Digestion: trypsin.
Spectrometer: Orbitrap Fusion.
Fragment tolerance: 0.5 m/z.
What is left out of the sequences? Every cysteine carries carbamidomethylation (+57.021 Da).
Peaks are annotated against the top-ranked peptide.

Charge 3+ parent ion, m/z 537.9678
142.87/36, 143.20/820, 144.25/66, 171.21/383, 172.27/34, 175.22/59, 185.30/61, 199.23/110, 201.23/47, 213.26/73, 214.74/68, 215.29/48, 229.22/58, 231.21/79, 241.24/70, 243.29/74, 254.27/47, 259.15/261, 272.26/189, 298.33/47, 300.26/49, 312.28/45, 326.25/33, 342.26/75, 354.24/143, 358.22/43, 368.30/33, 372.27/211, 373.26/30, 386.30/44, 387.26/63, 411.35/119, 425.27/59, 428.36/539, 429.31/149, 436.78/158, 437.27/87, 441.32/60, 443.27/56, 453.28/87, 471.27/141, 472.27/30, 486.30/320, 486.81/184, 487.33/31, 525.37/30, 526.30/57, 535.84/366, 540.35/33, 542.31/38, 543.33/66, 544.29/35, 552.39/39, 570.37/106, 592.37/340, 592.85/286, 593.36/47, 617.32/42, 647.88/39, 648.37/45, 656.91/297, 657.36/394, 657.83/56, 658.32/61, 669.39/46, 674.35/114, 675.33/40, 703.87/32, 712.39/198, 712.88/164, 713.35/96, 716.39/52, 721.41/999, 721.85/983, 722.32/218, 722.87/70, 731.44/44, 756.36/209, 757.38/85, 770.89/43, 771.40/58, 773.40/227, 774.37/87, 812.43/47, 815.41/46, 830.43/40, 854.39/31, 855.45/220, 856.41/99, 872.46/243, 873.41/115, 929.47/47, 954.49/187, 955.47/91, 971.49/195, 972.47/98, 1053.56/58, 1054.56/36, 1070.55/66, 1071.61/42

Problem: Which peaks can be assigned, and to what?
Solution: y1 (175.22), y3 (428.36), y4 (543.33), y5 (674.35), y6 (773.40), y7 (872.46), y7++ (436.78), y8 (971.49), y8++ (486.30), y9 (1070.55), y10++ (592.37), y11++ (657.36), y12++ (721.41), b2 (171.21), b3 (300.26), b5 (542.31), y6-NH3 (756.36), y7-NH3 (855.45), a2 (143.20), y2 or a3 (272.26), y5 M+1 (675.33), y6-NH3 M+1 (757.38), y6 M+1 (774.37), y7-NH3 M+1 (856.41), y7 M+1 (873.41), y8 M+1 (972.47), y9 M+1 (1071.61)

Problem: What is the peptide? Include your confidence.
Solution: AVEELVVVVMDRPR 0.99

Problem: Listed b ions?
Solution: b2, b3 and b5.